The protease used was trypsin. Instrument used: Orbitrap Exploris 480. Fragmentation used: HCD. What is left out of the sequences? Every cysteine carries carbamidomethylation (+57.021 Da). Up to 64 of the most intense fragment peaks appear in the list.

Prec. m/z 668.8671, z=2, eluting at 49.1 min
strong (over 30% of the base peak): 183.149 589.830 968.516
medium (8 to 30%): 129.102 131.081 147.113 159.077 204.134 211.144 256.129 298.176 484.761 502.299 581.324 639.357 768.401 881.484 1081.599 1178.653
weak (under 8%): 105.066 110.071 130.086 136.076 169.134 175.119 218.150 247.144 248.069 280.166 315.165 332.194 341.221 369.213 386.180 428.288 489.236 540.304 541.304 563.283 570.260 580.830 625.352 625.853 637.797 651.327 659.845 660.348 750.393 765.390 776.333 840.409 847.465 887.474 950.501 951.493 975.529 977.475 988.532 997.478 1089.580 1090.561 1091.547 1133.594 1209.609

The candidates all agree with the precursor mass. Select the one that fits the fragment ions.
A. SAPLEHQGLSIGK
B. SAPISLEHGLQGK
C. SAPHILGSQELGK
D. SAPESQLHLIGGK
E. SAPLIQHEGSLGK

Pick B, SAPISLEHGLQGK.

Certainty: very strong
Explained peaks: 110.071 = Imm-H; 129.102 = y1-H2O; 130.086 = y1-NH3; 131.081 = a2; 147.113 = y1; 159.077 = b2; 183.149 = int(PI-CO); 204.134 = y2; 211.144 = int(PI); 256.129 = b3; 280.166 = int(PIS-H2O); 298.176 = int(PIS); 315.165 = y3-NH3; 332.194 = y3; 341.221 = a4; 369.213 = b4; 484.761 = y9(2+); 502.299 = y5; 540.304 = int(PISLE); 541.304 = y10(2+); 580.830 = y11-H2O(2+); 589.830 = y11(2+); 625.352 = y12(2+); 625.853 = y12(2+) 13C; 639.357 = y6; 660.348 = precursor-NH3(2+); 750.393 = y7-H2O; 768.401 = y7; 881.484 = y8; 950.501 = y9-H2O; 951.493 = y9-NH3; 968.516 = y9; 1081.599 = y10; 1133.594 = b11; 1178.653 = y11